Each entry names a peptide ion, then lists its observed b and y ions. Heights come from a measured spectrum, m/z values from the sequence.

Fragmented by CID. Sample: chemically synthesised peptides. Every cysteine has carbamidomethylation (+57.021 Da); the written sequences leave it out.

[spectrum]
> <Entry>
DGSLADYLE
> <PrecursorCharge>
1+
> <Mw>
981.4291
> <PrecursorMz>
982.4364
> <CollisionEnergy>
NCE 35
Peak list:
444.209 4 b5;
539.235 3 y4;
559.236 8 b6;
610.272 4 y5;
722.299 48 b7;
723.356 6 y6;
810.388 2 y7;
835.383 100 b8

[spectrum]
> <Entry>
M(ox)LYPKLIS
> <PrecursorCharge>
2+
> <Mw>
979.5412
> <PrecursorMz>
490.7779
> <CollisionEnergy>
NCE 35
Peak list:
219.134 6 y2;
261.127 13 b2;
332.218 2 y3;
360.718 3 y6^2;
381.715 4 b6^2;
417.260 2 y7^2;
424.190 100 b3;
438.257 49 b7^2;
460.313 4 y4;
557.366 39 y5;
649.338 2 b5;
720.429 26 y6;
762.422 27 b6;
833.513 1 y7;
875.506 27 b7

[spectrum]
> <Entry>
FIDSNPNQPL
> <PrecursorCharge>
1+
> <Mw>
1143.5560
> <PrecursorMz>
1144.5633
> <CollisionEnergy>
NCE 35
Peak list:
568.309 31 y5;
577.262 5 b5;
674.314 1 b6;
682.352 4 y6;
769.384 3 y7;
788.357 5 b7;
884.411 2 y8;
916.416 100 b8;
1013.469 4 b9

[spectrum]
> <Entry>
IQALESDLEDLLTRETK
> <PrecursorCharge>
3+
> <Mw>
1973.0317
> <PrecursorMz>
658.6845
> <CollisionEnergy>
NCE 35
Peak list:
242.150 6 b2;
313.187 3 b3;
609.340 1 y10^2;
710.370 4 y12^2;
774.891 11 y13^2;
831.433 15 y14^2;
866.952 100 y15^2;
930.981 6 y16^2

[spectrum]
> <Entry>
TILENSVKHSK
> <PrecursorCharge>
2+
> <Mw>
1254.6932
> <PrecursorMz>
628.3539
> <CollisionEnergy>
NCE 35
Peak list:
215.139 11 b2;
234.145 6 y2;
328.223 9 b3;
371.204 12 y3;
400.225 5 y7^2;
457.266 6 b4;
464.746 8 y8^2;
499.299 2 y4;
511.785 2 b9^2;
521.288 100 y9^2;
555.301 3 b10^2;
571.309 14 b5;
577.830 3 y10^2;
598.367 5 y5;
799.442 35 y7;
885.504 6 b8;
928.485 25 y8;
1022.563 9 b9;
1041.569 30 y9;
1109.595 8 b10

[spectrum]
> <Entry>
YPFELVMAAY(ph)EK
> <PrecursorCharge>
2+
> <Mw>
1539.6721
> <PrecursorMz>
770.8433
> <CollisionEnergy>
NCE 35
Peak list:
261.123 4 b2;
276.155 3 y2;
396.654 1 y6^2;
408.192 6 b3;
446.188 3 y7^2;
502.730 4 y8^2;
519.185 31 y3;
537.234 22 b4;
567.251 3 y9^2;
590.222 38 y4;
640.785 12 y10^2;
650.318 20 b5;
661.259 56 y5;
689.312 47 y11^2;
749.387 54 b6;
792.300 100 y6;
880.427 17 b7;
891.368 72 y7;
951.464 13 b8;
1004.452 56 y8;
1022.502 11 b9;
1133.495 19 y9;
1265.531 7 b10;
1280.563 41 y10;
1377.616 4 y11;
1394.574 12 b11

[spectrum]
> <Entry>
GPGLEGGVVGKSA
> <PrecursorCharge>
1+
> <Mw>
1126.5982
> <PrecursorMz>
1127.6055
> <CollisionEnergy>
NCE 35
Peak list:
325.187 1 b4;
454.230 6 b5;
461.272 3 y5;
511.251 3 b6;
560.340 3 y6;
568.273 6 b7;
617.362 6 y7;
667.341 29 b8;
674.383 25 y8;
766.409 57 b9;
803.426 13 y9;
823.431 17 b10;
916.510 11 y10;
951.526 100 b11;
973.531 49 y11;
1038.558 70 b12;
1070.584 6 y12

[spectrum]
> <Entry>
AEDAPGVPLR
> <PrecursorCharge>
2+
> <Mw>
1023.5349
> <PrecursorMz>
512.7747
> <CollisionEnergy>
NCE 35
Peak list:
175.119 2 y1;
201.087 11 b2;
316.114 18 b3;
319.703 4 y6^2;
385.256 46 y3;
387.151 45 b4;
412.735 3 y8^2;
484.324 6 y4;
541.346 6 y5;
638.398 100 y6;
640.294 28 b7;
709.436 7 y7;
824.462 22 y8

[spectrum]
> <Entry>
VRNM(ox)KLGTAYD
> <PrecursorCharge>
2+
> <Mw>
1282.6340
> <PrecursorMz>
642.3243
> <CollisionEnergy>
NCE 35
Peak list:
256.177 9 b2;
297.108 27 y2;
368.145 9 y3;
370.220 18 b3;
408.231 9 b7^2;
458.755 9 b8^2;
494.274 36 b9^2;
517.255 27 b4;
526.214 27 y5;
575.805 100 b10^2;
592.790 18 y10^2;
758.434 64 b6;
815.456 18 b7;
916.503 9 b8;
987.540 18 b9;
1028.472 9 y9

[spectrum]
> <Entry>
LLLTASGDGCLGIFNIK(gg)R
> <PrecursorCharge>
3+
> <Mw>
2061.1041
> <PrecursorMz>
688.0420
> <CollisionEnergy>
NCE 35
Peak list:
227.175 26 b2;
322.696 1 y4^2;
340.259 11 b3;
396.230 7 y5^2;
417.257 11 y2;
441.307 11 b4;
452.772 3 y6^2;
481.283 8 y7^2;
512.344 15 b5;
530.341 7 y3;
537.825 3 y8^2;
599.376 9 b6;
617.840 5 y9^2;
644.384 30 y4;
646.351 11 y10^2;
656.398 4 b7;
703.864 6 y11^2;
732.375 34 y12^2;
771.425 4 b8;
775.891 68 y13^2;
791.452 29 y5;
811.409 100 y14^2;
828.446 1 b9;
861.933 99 y15^2;
904.536 5 y6;
918.475 77 y16^2;
944.503 3 b17^2;
961.558 9 y7;
975.017 5 y17^2;
988.477 3 b10;
1074.642 2 y8;
1101.561 2 b11;
1158.582 3 b12;
1271.666 2 b13;
1291.694 2 y10

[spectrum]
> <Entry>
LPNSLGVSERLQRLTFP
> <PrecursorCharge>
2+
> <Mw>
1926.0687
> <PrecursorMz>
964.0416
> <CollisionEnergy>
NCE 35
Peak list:
412.219 5 b4;
515.811 5 y8^2;
633.372 5 y5;
681.393 5 b7;
701.894 12 y12^2;
725.910 27 b13^2;
758.436 17 y13^2;
761.430 7 y6;
768.425 15 b8;
782.452 10 b14^2;
801.952 34 y14^2;
832.976 24 b15^2;
858.973 29 y15^2;
874.515 12 y7;
897.468 41 b9;
906.510 100 b16^2;
907.500 24 y16^2;
1030.616 32 y8;
1053.569 10 b10;
1159.658 2 y9;
1166.653 7 b11;
1246.690 5 y10;
1294.711 7 b12;
1402.780 5 y12

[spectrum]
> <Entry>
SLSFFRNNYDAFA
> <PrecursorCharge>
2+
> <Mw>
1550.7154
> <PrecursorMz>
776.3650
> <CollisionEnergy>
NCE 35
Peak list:
237.123 6 y2;
308.160 2 y3;
423.187 4 y4;
565.275 1 b9^2;
582.292 1 b5;
586.251 2 y5;
622.788 10 b10^2;
632.791 6 y10^2;
658.307 26 b11^2;
676.307 6 y11^2;
700.294 5 y6;
731.841 100 b12^2;
732.849 4 y12^2;
738.393 7 b6;
814.337 2 y7;
852.436 3 b7;
966.479 6 b8;
970.438 5 y8;
1117.506 4 y9;
1129.542 15 b9;
1244.569 9 b10;
1264.575 2 y10;
1315.607 36 b11;
1351.607 2 y11

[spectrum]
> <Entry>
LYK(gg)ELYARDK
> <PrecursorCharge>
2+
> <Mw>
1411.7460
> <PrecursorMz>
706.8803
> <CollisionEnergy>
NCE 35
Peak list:
262.140 4 y2;
277.155 3 b2;
418.241 15 y3;
462.745 2 b6^2;
489.278 33 y4;
519.293 51 b3;
568.807 100 y8^2;
576.314 4 b8^2;
633.828 13 b9^2;
648.335 24 b4;
650.338 67 y9^2;
652.341 58 y5;
761.419 16 b5;
765.425 50 y6;
894.468 69 y7;
924.483 15 b6;
995.520 9 b7;
1136.606 20 y8;
1151.621 12 b8;
1266.648 19 b9